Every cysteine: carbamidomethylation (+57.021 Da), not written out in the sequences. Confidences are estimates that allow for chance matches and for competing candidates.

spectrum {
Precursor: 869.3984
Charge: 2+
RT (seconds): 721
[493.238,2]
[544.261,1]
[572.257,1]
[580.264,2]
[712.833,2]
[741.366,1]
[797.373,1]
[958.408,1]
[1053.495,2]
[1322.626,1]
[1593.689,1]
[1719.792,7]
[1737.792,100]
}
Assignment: AGGETGVNNSATVSSMQK - 0.60; or another sequence or form - 0.40
What each peak is: {"493.24": "y4", "1322.63": "y13", "572.26": "b7", "958.41": "b11"}

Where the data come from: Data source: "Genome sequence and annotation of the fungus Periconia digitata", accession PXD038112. The sample analysed here came from Periconia digitata. The sample: strain: Y3 (CNCM I-4278); material: mycelium. Digestion: trypsin. Spectra from timsTOF Pro.